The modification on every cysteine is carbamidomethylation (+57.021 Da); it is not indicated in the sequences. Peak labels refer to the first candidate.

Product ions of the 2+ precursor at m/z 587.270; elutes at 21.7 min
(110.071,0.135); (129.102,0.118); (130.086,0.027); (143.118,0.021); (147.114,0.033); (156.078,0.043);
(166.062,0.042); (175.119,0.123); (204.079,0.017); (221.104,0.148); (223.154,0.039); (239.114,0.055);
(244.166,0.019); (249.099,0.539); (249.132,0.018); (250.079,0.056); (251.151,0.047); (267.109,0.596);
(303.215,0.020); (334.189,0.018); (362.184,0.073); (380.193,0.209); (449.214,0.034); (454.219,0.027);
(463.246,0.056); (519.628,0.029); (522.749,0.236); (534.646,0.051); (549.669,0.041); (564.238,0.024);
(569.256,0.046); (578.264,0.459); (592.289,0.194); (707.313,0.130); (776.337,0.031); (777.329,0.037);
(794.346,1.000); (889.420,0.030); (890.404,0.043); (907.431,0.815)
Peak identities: 175.119 y1, 303.215 y2, 463.246 y3, 592.289 y4, 707.313 y5, 794.346 y6, 907.431 y7, 454.219 y7++, 522.749 y8++, 267.109 b2, 380.193 b3, 776.337 y6-H2O, 889.420 y7-H2O, 890.404 y7-NH3, 249.099 b2-H2O, 362.184 b3-H2O, 449.214 b4-H2O, 564.238 b5-H2O, 239.114 a2, 578.264 p-H2O++, 223.154 internal-HI-CO, 251.151 internal-HI, 110.071 imm(H)
Proposed peptide: EHISDECKR
Match confidence: 0.99
Not ruled out: none
Chemical formula: C46H76N16O18S
Theoretical neutral mass: 1172.5244 Da
Share of listed intensity explained: 87%
Backbone bonds with an ion: 8 of 8
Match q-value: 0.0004
Species: Danio rerio
Measured neutral mass: 1172.525 Da
Stretches of unproven order: none

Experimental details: Sample source (organism): Danio rerio. Experimental condition: material: gut; genotype: wild type. Digestion enzyme: trypsin. Fragmentation by HCD; spectra measured on Orbitrap Exploris 480.